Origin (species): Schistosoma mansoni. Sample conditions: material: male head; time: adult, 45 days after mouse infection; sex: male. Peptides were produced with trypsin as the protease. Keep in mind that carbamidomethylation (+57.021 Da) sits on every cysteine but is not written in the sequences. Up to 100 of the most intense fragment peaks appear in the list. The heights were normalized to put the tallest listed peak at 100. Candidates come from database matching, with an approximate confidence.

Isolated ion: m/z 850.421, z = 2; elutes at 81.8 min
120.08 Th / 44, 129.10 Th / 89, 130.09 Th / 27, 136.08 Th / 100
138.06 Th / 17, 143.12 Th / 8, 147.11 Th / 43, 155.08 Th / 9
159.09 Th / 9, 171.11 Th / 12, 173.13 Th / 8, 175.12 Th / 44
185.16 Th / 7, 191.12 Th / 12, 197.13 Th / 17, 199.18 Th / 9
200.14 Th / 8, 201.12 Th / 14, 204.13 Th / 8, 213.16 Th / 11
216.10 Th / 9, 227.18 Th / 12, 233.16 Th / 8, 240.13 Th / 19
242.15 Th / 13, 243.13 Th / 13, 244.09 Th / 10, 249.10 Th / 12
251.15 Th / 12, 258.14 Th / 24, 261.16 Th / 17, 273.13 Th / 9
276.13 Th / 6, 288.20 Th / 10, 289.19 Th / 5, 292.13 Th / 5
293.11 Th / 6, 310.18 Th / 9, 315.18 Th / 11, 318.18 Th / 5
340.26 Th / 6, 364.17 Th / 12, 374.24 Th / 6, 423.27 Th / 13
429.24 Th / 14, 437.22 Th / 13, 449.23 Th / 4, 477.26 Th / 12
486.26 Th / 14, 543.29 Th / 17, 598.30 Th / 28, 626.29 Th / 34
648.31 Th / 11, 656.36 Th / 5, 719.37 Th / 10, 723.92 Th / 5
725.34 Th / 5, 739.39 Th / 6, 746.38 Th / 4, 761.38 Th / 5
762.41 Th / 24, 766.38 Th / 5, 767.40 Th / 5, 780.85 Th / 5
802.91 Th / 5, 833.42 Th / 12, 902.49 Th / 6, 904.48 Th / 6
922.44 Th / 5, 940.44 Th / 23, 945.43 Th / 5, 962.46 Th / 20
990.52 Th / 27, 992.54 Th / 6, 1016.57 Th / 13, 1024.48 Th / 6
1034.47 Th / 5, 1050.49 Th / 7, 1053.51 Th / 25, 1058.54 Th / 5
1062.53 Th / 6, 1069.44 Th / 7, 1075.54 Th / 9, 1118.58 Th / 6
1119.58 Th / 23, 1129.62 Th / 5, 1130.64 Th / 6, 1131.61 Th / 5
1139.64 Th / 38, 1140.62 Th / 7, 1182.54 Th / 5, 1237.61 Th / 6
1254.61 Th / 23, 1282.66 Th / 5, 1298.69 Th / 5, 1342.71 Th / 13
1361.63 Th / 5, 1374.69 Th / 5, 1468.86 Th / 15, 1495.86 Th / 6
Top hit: M(ox)KFNTCFVLGGPGAGK - confident, 99%
Mods: oxidation on M1 | Elemental formula: C75H118N20O21S2 | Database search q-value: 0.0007 | Order not shown by the fragments: M1-K2, F3-T5, F7-V8, P12-A14
Peaks accounted for: y1 at 147.11 | y2 at 204.13 | y5 at 429.24 | y6 at 486.26 | y7 at 543.29 | y8 at 656.36 | y10 at 902.49 | y11 at 1062.53 | b2 at 276.13 | y1-H2O at 129.10 | y1-NH3 at 130.09 | y3-NH3 at 258.14 | imm F at 120.08
Likely interfering peptide: RTYVLEIDQYQAAK/2 at m/z 849.45, with y3 at 289.19 | b6 at 762.41 | b8 at 990.52 | b9 at 1118.58